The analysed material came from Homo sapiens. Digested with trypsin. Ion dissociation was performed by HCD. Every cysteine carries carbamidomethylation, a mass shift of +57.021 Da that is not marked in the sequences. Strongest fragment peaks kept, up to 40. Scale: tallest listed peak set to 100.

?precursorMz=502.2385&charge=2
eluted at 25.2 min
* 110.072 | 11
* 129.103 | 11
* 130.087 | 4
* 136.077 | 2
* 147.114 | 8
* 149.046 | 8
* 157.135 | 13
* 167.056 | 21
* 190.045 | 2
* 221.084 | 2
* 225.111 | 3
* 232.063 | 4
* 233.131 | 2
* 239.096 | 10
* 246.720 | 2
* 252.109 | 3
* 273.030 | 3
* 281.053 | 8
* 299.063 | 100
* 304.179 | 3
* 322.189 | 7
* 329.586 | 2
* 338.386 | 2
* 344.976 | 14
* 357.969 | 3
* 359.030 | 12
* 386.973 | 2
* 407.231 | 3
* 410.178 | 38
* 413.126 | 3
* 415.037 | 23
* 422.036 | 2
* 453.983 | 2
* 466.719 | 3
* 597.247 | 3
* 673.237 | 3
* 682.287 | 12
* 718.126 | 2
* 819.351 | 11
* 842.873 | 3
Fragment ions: 147.114 y1 +K | 407.231 y3 +PY | 682.287 y5 +N(+0.98)C | 819.351 y6 +H | 410.178 y6++ | 466.719 y7++ +L | 322.189 b3 +ALH | 597.247 b5 +N(+0.98)C | 129.103 y1-H2O | 130.087 y1-NH3 | 304.179 b3-H2O | 157.135 a2 | 413.126 internal-HN(+0.98)C | 110.072 H immonium | 136.077 Y immonium
Best match: ALHN(+0.98)CPYK (confident)
PTMs: deamidation on N4
Chemical formula: C44H66N12O13S
Matched intensity: 36%
Taxon: Homo sapiens